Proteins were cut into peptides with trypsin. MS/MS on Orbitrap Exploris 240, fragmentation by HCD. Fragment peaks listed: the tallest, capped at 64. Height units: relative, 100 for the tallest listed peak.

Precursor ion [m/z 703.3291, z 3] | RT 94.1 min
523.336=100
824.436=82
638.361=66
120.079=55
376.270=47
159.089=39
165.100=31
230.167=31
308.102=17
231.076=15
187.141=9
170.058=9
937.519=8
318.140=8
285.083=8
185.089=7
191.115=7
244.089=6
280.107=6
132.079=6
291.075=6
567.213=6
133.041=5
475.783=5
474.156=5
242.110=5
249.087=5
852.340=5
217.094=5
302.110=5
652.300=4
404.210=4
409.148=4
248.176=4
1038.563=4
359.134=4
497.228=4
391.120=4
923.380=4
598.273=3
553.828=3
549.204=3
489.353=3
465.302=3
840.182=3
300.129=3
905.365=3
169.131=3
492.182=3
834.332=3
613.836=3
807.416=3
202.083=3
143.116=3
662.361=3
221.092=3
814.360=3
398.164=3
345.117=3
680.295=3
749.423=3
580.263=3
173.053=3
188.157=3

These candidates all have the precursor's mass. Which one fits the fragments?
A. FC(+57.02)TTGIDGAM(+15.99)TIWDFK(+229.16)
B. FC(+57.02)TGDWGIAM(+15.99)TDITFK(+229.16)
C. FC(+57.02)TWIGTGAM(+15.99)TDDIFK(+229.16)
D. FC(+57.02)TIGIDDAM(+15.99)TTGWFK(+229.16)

Answer: A
Series b and y, matched ions: 12 for A, 4 for B, 4 for C and 4 for D.

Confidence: very strong
Annotated peaks:
120.08  Imm-F
133.04  Imm-C(cam)
159.09  Imm-W
173.05  DG internal
221.09  M(+15.99)T-CO internal
230.17  intact tag
231.08  M(+15.99)T-H2O internal
244.09  DGA internal
249.09  M(+15.99)T internal
280.11  a2
302.11  WD internal
308.10  b2
376.27  y1
391.12  DGAM(+15.99) internal
404.21  y4-NH3²⁺
409.15  b3
492.18  b4-H2O
523.34  y2
549.20  b5-H2O
567.21  b5
638.36  y3
652.30  a6
680.30  b6
807.42  y4-NH3
824.44  y4
834.33  b8-H2O
852.34  b8
905.37  b9-H2O
923.38  b9
937.52  y5
1038.56  y6